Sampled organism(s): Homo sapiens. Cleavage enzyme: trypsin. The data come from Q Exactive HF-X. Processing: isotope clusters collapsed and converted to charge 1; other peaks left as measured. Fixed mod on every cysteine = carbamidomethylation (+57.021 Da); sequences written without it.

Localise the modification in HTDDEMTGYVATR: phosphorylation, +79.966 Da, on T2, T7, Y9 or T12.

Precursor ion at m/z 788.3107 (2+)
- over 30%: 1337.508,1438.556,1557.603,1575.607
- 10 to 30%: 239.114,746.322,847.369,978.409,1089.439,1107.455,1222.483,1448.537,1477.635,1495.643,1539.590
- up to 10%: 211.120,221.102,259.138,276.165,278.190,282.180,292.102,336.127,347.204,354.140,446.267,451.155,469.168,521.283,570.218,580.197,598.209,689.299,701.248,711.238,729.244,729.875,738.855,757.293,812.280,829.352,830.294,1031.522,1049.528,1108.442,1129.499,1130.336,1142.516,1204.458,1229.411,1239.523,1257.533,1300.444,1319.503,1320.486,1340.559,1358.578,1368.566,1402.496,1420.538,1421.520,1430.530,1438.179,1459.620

The ion evidence from y5 at 689.299, y6 at 746.322 and b7 at 830.294 matches a modified Y9 and not a modification on T7. Take y2 at 276.165, y3 at 347.204 and y4 at 446.267: this evidence fits Y9 and not T12. ion(s): b2 at 239.114, y7 at 847.369 and y11 at 1337.508 | fits: Y9 | does not fit: T2. Y9 is the site: HTDDEMTGY(+79.97)VATR.

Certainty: almost certain, 99%
Identified fragments:
  276.165 y2
  347.204 y3
  446.267 y4
  689.299 y5
  746.322 y6
  847.369 y7
  978.409 y8
  1107.455 y9
  1222.483 y10
  1337.508 y11
  1438.556 y12
  239.114 b2
  354.140 b3
  469.168 b4
  598.209 b5
  729.244 b6
  830.294 b7
  1130.336 b9
  1229.411 b10
  1300.444 b11
  701.248 b12 2+
  259.138 y2-NH3
  829.352 y7-H2O
  1089.439 y9-H2O
  1204.458 y10-H2O
  1319.503 y11-H2O
  1320.486 y11-NH3
  1420.538 y12-H2O
  1421.520 y12-NH3
  221.102 b2-H2O
  336.127 b3-H2O
  451.155 b4-H2O
  580.197 b5-H2O
  711.238 b6-H2O
  812.280 b7-H2O
  211.120 a2
  570.218 a5
  1575.607 prec